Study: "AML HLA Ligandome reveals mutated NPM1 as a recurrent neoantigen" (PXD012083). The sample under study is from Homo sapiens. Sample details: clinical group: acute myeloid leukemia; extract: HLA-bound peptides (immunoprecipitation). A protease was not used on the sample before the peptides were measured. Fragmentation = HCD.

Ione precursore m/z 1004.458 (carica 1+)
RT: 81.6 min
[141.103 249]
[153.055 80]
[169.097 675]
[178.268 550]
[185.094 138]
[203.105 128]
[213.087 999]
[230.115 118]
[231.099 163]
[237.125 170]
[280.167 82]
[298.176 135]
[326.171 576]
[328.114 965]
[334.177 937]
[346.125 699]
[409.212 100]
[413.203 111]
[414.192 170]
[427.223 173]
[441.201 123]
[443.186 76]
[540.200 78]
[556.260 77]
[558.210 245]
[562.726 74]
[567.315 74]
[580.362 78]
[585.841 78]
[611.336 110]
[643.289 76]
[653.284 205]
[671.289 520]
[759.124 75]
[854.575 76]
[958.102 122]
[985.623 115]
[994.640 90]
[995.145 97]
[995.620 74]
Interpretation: TEDPDLPAF (0.99)
Share of listed intensity explained: 50%; Cleavages seen: 6 of 8; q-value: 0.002; From protein: Pre-mRNA-processing-splicing factor 8 (PRPF8, Q6P2Q9); Residues: 342-350; Taxon: Homo sapiens; Measured neutral mass: 1003.451 Da
Fragment ions: 237.125: y(2) +AF; 334.177: y(3) +P; 231.099: b(2) +TE; 346.125: b(3) +D; 443.186: b(4) +P; 558.210: b(5) +D; 671.289: b(6) +L; 540.200: b(5)-H2O; 653.284: b(6)-H2O; 203.105: a(2); 326.171: internal PDL; 328.114: internal DPD; 441.201: internal DPDL